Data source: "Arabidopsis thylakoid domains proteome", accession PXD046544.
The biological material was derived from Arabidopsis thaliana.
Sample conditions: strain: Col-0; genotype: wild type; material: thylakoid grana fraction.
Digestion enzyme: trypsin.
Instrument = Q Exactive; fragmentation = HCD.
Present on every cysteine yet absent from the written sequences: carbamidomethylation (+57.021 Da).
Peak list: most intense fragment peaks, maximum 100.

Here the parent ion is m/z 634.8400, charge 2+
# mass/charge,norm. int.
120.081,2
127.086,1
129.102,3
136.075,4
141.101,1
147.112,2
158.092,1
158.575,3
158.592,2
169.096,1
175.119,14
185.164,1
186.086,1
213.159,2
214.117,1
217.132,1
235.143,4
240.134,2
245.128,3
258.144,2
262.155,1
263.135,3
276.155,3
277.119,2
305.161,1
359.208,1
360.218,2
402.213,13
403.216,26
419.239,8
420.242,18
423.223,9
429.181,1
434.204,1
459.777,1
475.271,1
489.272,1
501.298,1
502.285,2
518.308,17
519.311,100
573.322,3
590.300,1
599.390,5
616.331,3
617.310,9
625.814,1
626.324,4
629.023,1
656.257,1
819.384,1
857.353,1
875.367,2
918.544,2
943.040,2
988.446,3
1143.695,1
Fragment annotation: no assignments
Candidate: unassigned
Observed mass: 1267.665 Da